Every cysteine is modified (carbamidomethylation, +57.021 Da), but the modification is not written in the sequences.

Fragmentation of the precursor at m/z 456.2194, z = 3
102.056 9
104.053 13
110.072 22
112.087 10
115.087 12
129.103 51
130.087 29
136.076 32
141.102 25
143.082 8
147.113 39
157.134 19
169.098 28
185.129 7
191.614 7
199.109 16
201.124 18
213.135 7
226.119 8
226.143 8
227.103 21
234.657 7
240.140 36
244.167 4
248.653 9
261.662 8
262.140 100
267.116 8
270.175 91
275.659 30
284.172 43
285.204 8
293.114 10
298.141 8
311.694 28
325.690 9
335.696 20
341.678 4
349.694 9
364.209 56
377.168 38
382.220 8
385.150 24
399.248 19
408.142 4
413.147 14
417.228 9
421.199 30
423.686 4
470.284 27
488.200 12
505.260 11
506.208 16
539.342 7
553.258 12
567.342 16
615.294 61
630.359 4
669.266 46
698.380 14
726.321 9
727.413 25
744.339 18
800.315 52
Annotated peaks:
147.113 y1
262.140 y2
377.168 y3
506.208 y4
669.266 y5
800.315 y6
285.204 b2
399.248 b3
248.653 b4 2+
567.342 b5
284.172 b5 2+
698.380 b6
349.694 b6 2+
553.258 b9 2+
129.103 y1-H2O
130.087 y1-NH3
488.200 y4-H2O
382.220 b3-NH3
191.614 b3-NH3 2+
240.140 b4-NH3 2+
275.659 b5-NH3 2+
539.342 a5
141.102 int(PA-CO)
169.098 int(PA)
293.114 int(YE)
408.142 int(YEN(+0.98))
102.056 immonium E
104.053 immonium M
112.087 immonium R-NH3
136.076 immonium Y
First choice: RKNPAMYEN(+0.98)DK
Conf.: 99%
Modifications: deamidation on N9
Chemical formula: C57H91N17O20S
Share of listed intensity explained: 54%
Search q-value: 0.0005
Organism: Mus musculus
Residues whose order the peaks leave open: R1-K2

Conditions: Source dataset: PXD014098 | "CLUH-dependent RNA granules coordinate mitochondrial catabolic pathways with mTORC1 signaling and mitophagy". Sample origin: Mus musculus. Sample details: material: primary hepatocytes; genotype: liver-specific Cluh knockout. Digest: trypsin. The fragmentation method was HCD, and the measurements were made on Q Exactive.